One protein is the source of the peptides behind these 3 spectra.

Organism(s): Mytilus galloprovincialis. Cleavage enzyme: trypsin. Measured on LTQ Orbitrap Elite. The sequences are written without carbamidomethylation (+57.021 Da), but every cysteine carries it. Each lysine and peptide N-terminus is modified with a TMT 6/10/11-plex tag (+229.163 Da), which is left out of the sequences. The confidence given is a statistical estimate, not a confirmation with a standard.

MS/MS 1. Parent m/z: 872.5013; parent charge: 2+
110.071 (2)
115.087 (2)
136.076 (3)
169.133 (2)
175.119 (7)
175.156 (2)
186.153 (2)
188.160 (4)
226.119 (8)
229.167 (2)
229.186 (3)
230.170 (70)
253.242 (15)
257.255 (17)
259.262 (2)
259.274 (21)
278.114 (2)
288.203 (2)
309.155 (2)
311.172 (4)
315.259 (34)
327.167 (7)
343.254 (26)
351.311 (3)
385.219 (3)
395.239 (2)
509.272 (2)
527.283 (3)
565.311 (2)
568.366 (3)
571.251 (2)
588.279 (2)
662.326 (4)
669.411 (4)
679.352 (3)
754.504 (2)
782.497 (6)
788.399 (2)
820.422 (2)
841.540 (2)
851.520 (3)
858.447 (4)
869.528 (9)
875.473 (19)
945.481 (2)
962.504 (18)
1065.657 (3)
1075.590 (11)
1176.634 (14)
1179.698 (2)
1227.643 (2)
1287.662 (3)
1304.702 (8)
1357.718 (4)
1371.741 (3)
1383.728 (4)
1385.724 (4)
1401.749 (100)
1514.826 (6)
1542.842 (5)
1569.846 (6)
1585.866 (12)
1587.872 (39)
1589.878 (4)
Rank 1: LPQTLSPVNYNIR (almost certain, 99%)
Fragment ions:
175.119  y1
288.203  y2
565.311  y4
679.352  y5
875.473  y7
962.504  y8
1075.590  y9
1176.634  y10
1304.702  y11
1401.749  y12
343.254  b1
568.366  b3
669.411  b4
782.497  b5
869.528  b6
1065.657  b8
1179.698  b9
385.219  y3-NH3
662.326  y5-NH3
858.447  y7-NH3
945.481  y8-NH3
1287.662  y11-NH3
1383.728  y12-H2O
851.520  b6-H2O
315.259  a1
754.504  a5
841.540  a6
226.119  internal-PQ
278.114  internal-NY
309.155  internal-PQT-H2O
311.172  internal-PVN
327.167  internal-PQT
527.283  internal-PQTLS
588.279  internal-PVNYN
136.076  Imm-Y
230.170  intact tag

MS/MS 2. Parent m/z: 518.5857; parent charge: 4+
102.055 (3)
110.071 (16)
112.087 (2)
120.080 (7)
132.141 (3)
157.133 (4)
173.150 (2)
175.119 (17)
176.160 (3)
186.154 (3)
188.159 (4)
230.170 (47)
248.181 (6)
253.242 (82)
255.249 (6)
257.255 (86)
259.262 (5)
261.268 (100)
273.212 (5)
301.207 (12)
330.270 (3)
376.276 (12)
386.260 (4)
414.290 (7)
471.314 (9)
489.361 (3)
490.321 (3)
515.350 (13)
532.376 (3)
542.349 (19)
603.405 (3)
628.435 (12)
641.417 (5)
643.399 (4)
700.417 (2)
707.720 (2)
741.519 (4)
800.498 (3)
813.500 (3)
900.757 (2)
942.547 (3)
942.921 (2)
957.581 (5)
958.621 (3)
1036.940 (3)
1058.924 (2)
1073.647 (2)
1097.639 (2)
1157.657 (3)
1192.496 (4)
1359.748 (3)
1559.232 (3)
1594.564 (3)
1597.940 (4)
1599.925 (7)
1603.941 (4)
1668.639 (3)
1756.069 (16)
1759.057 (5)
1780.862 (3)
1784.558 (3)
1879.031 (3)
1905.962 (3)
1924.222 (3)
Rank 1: AIGAVKDEALIKR (almost certain, 99%)
Fragment ions:
175.119  y1
532.376  y2
958.621  y6
1073.647  y7
301.207  b1
414.290  b2
471.314  b3
542.349  b4
641.417  b5
515.350  y2-NH3
628.435  y3-NH3
741.519  y4-NH3
273.212  a1
102.055  Imm-E
112.087  Imm-R-NH3
230.170  intact tag

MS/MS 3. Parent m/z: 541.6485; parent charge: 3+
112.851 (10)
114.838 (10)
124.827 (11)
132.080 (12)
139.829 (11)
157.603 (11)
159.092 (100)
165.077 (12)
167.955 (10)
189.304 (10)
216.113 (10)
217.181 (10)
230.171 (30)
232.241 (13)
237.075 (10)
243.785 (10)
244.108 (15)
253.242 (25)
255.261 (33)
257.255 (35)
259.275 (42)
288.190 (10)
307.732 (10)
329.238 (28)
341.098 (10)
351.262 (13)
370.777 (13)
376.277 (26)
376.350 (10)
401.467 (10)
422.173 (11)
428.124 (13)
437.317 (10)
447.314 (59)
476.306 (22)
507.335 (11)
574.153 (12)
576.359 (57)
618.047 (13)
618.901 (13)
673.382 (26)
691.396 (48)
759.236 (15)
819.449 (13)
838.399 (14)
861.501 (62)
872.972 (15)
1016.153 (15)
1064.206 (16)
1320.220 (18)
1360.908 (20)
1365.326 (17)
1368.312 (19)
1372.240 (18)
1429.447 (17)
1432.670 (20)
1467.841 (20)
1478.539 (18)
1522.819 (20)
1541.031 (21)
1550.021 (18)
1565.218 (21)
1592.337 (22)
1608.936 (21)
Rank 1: VFQSLGWEAK (almost certain, 99%)
Fragment ions:
376.277  y1
447.314  y2
576.359  y3
819.449  y5
329.238  b1
476.306  b2
691.396  b4
861.501  b6
673.382  b4-H2O
159.092  Imm-W
230.171  intact tag

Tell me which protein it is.
Aminopeptidase (MGAL_10B019629, A0A8B6D196).

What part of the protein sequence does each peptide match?
LPQTLSPVNYNIR (81-93), VFQSLGWEAK (713-722), AIGAVKDEALIKR (808-820).

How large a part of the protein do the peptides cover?
The protein has 939 residues and they cover 36 of them (4%).